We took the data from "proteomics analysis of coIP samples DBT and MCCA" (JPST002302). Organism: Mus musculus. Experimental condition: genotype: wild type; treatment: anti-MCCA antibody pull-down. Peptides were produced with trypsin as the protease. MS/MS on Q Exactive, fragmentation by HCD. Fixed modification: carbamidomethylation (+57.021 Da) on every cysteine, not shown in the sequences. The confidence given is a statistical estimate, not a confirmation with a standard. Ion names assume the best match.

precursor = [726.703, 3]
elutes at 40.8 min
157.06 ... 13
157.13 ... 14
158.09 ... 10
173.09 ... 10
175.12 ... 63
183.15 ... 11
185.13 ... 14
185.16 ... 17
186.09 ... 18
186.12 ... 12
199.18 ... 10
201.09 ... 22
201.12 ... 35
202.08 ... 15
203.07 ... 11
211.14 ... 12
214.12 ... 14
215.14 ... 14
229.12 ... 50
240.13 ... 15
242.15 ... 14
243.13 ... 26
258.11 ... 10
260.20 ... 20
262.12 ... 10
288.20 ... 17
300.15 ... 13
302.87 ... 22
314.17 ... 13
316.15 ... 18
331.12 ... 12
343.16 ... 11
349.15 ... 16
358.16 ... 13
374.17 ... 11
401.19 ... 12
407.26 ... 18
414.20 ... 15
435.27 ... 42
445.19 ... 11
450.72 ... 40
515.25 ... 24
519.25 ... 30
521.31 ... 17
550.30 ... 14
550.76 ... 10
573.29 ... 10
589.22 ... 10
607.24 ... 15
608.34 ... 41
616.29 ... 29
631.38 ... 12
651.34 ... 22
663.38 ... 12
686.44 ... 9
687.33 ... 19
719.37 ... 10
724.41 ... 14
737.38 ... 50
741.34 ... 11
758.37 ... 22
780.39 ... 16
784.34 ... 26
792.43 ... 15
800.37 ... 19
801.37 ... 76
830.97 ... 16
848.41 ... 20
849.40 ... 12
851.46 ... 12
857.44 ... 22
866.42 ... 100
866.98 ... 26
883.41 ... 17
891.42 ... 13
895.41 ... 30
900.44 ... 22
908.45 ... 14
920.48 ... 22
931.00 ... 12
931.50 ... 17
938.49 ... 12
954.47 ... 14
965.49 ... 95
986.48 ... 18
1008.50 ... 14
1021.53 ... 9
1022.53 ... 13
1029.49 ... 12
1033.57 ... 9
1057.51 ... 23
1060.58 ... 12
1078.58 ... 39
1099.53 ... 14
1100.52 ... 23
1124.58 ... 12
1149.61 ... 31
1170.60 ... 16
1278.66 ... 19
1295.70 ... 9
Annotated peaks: 260.20 y2, 407.26 y3, 521.31 y4, 608.34 y5, 737.38 y6, 866.42 y7, 965.49 y8, 1078.58 y9, 1149.61 y10, 1278.66 y11, 374.17 b3, 616.29 b5, 687.33 b6, 801.37 b7, 401.19 b7++, 900.44 b8, 450.72 b8++, 1029.49 b9, 515.25 b9++, 1100.52 b10, 550.76 b10++, 719.37 y6-H2O, 848.41 y7-H2O, 849.40 y7-NH3, 784.34 b7-NH3, 883.41 b8-NH3, 300.15 VEA internal, 314.17 LEA internal, 316.15 SDL internal, 331.12 ESN internal, 343.16 NVE internal, 349.15 SNF internal, 358.16 DLE internal, 414.20 EANV internal, 445.19 SDLE internal
First choice: [Carbamyl]-KSDLEANVEALVEESNFLK - 80%